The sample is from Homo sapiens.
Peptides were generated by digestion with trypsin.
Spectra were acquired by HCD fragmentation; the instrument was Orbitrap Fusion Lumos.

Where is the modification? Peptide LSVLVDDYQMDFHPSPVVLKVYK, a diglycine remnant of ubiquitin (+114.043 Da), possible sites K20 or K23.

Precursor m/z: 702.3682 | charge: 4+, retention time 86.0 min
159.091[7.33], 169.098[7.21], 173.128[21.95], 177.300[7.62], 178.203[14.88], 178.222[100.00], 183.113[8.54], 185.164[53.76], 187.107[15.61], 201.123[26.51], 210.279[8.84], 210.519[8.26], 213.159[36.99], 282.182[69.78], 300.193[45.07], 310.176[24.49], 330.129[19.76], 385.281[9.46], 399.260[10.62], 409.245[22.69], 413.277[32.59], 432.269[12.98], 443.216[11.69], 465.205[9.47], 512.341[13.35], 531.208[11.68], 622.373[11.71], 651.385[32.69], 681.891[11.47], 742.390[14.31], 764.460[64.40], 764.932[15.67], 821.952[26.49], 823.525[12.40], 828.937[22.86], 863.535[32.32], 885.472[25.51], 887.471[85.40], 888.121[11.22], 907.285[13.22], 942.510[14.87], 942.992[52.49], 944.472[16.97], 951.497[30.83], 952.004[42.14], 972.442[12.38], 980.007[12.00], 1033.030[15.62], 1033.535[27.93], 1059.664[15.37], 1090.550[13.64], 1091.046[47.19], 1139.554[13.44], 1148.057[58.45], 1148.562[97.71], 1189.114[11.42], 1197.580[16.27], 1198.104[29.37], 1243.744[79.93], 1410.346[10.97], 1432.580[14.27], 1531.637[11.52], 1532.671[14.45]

y2 at 310.176 and y3 at 409.245: consistent with K20, not with K23. The site turns out to be K20: LSVLVDDYQMDFHPSPVVLK(gg)VYK.

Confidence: 0.99
Assignments: 310.176 is y2 | 409.245 is y3 | 651.385 is y4 | 764.460 is y5 | 863.535 is y6 | 432.269 is y6^2 | 1059.664 is y8 | 1243.744 is y10 | 622.373 is y10^2 | 821.952 is y13^2 | 887.471 is y14^2 | 951.497 is y15^2 | 1033.030 is y16^2 | 1090.550 is y17^2 | 1148.057 is y18^2 | 1197.580 is y19^2 | 201.123 is b2 | 300.193 is b3 | 413.277 is b4 | 512.341 is b5 | 742.390 is b7 | 1033.535 is b9 | 681.891 is y11-H2O^2 | 942.510 is y15-H2O^2 | 942.992 is y15-NH3^2 | 1139.554 is y18-NH3^2 | 183.113 is b2-H2O | 282.182 is b3-H2O | 173.128 is a2 | 385.281 is a4 | 169.098 is SV-H2O internal | 185.164 is VL-CO internal | 187.107 is SV internal | 213.159 is VL internal | 330.129 is VDD internal | 399.260 is SVLV internal | 443.216 is LVDD internal | 952.004 is y15^2 13C | 1148.562 is y18^2 13C